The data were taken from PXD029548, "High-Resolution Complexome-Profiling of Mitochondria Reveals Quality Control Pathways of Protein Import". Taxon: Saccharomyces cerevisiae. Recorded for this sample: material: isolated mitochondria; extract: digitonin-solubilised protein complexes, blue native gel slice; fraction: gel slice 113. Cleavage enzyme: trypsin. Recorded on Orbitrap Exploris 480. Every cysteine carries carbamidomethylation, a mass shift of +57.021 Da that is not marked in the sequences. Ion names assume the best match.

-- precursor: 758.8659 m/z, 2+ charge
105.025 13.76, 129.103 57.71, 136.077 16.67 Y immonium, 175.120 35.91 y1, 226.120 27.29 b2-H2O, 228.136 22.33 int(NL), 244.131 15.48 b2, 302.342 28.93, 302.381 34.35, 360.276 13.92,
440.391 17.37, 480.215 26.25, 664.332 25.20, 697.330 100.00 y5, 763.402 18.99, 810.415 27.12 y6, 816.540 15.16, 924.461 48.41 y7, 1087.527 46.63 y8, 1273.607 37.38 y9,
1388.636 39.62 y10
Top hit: KDWYNLPFYDR (secure)
Modified residues: none; Bonds covered: 7 of 10; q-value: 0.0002; Protein: Delta-1-pyrroline-5-carboxylate dehydrogenase, mitochondrial (PUT2, P07275); Position in protein: 114-124; Neutral mass: 1515.717 Da; Order not shown by the fragments: P7-D10